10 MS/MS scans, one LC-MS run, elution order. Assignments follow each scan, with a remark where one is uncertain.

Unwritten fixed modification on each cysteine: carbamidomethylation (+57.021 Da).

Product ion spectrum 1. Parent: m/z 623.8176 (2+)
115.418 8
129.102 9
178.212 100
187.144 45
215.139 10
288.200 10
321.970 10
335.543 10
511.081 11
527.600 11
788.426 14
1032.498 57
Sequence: TIDEK(+114.04)EELR (90%)
Chemical formula: C51H87N15O21; Precursor error: +0.4 ppm; Intensity explained: 46%
Ions assigned: 187.144 a2, 215.139 b2, 288.200 y2, 788.426 y5, 1032.498 y7

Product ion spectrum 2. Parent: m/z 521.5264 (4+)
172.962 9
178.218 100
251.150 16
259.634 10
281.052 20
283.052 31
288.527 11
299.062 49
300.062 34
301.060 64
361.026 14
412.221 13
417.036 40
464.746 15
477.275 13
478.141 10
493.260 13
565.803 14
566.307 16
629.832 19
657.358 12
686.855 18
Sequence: LHAK(+114.04)FNQNRPWSETIK (90%)
Chemical formula: C93H143N29O26; Precursor error: +0.3 ppm; Intensity explained: 15%
Ions assigned: 251.150 b2, 565.803 y9(2+), 566.307 y9(2+) isotope, 629.832 y10(2+), 686.855 y11(2+)

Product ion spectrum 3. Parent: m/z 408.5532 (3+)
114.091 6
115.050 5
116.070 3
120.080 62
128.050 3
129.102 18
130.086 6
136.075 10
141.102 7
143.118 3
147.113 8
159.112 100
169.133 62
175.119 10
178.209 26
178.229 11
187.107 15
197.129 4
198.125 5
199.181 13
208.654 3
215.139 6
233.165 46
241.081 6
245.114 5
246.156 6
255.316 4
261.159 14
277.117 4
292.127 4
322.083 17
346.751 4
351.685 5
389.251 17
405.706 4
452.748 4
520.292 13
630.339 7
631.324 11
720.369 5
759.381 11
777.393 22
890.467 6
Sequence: SVFLEQMK(+114.04)K (99%)
Chemical formula: C54H90N14O16S; Precursor error: -0.2 ppm; Intensity explained: 59%
Ions assigned: 120.080 immonium F, 129.102 y1-H2O, 130.086 y1-NH3, 147.113 y1, 159.112 a2, 187.107 b2, 233.165 internal-FL-CO, 261.159 internal-FL, 389.251 y2, 520.292 y3, 630.339 y4-H2O, 631.324 y4-NH3, 759.381 y5-H2O, 777.393 y5, 890.467 y6

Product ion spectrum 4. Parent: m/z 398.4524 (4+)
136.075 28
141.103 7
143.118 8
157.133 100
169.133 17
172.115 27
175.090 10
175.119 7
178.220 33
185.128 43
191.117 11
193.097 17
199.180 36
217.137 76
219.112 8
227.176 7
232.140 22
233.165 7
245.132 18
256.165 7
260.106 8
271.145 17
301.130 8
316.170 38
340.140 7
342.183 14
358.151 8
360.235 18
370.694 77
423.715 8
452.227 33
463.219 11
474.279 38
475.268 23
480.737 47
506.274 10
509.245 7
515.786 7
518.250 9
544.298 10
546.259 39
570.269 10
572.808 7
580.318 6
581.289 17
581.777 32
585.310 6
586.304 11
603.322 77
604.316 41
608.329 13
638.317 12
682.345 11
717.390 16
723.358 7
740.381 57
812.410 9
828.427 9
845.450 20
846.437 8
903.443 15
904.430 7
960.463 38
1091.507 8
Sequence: ALMLAMGYHEK(+114.04)GR (99%)
Chemical formula: C68H111N21O19S2; Precursor error: -0.1 ppm; Intensity explained: 62%
Ions assigned: 136.075 immonium Y, 157.133 a2, 175.119 y1, 185.128 b2, 217.137 internal-LM-CO, 232.140 y2, 245.132 internal-LM, 260.106 internal-AMG, 301.130 internal-YH, 316.170 b3, 358.151 internal-GYH, 370.694 y5(2+), 452.227 y6(2+), 474.279 y3, 480.737 y7(2+), 509.245 internal-HEK(+114.04), 546.259 y8(2+), 581.777 y9(2+), 585.310 y4-H2O, 603.322 y4, 638.317 y10(2+), 723.358 y5-NH3, 740.381 y5, 903.443 y6, 960.463 y7, 1091.507 y8

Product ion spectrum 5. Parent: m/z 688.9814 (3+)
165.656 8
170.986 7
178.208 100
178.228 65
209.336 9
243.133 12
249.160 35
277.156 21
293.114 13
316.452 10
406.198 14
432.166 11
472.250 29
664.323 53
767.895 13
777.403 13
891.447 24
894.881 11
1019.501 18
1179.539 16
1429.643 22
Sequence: LYEMVSYCQNISK(+114.04)CR (99%)
Chemical formula: C86H137N25O28S3; Precursor error: -0.2 ppm; Intensity explained: 46%
Ions assigned: 249.160 a2, 277.156 b2, 293.114 internal-YE, 406.198 b3, 664.323 y4, 777.403 y5, 891.447 y6, 1019.501 y7, 1179.539 y8, 1429.643 y10

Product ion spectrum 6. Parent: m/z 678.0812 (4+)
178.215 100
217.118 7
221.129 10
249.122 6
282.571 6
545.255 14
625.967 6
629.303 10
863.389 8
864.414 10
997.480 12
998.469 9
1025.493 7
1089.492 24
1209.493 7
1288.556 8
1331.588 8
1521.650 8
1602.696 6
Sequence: FTGNQIAK(+114.04)IYQQNPEAYSHTER (60%); or other (40%)
Ions assigned: 221.129 a2, 249.122 b2, 545.255 y9(2+), 629.303 y5, 863.389 y7, 1089.492 y9, 1331.588 y11

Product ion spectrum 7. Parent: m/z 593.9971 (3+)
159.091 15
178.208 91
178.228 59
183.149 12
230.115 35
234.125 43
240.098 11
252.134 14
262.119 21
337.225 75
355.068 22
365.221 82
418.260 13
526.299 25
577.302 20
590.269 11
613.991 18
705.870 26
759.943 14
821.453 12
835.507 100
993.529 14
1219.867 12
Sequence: NFAEQLK(+114.04)PLVHLEK (90%)
Chemical formula: C81H130N22O23; Precursor error: +0.9 ppm; Intensity explained: 30%
Ions assigned: 234.125 a2, 262.119 b2, 418.260 y7(2+), 526.299 y4, 590.269 b5, 759.943 y12(2+), 835.507 y7

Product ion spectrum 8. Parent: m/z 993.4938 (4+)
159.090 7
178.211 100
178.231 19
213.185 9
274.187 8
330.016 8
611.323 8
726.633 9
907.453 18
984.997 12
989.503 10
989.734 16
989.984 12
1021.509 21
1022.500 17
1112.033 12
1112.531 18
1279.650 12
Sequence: SVDKQHAVINYDASTDEHLVK(+114.04)DLGSLNGTFVNDVR (45%); or SVDK(+114.04)QHAVINYDASTDEHLVKDLGSLNGTFVNDVR (10%); or other (45%)
The doubt is over which residue is modified.
Ions assigned, assuming the first: 274.187 y2, 611.323 y11(2+), 907.453 y8, 1021.509 y9, 1112.033 b20(2+), 1112.531 b20(2+) isotope

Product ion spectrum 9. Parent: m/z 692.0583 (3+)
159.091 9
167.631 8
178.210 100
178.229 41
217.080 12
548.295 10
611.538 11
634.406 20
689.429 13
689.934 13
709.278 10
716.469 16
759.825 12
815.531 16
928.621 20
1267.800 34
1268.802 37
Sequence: TDYWLQPEIIVK(+114.04)IITK (80%); or TDYWLQPEIIVKIITK(+114.04) (5%)
The doubt is over which residue is modified.
Ions assigned, assuming the first: 159.091 immonium W, 217.080 b2, 634.406 y10(2+), 689.429 y11-H2O(2+), 689.934 y11-H2O(2+) isotope, 716.469 y5, 815.531 y6, 928.621 y7, 1267.800 y10, 1268.802 y10 isotope

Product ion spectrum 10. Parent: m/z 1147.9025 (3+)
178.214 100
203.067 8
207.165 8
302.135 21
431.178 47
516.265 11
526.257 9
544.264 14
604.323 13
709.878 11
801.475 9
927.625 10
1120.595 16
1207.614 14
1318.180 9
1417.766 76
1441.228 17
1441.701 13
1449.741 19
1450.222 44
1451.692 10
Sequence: SDVEIPATVTAFSFEDDTVPLSPLK(+114.04)YMAQR (60%); or other (40%)
Ions assigned: 203.067 b2, 302.135 b3, 431.178 b4, 516.265 a5, 526.257 b5-H2O, 544.264 b5, 604.323 y9(2+), 1120.595 y8, 1207.614 y9, 1417.766 y11, 1441.228 y25-NH3(2+), 1449.741 y25(2+)

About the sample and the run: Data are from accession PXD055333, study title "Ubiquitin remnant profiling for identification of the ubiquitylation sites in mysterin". Sample origin: Homo sapiens. Sample details: strain: HEK293T; material: cells; genotype: mysterin wild type overexpression; extract: K-ε-GG ubiquitin remnant peptide enrichment. The peptides come from proteins digested with trypsin. The peptide ions were fragmented by HCD; the mass spectrometer was Orbitrap Fusion Lumos.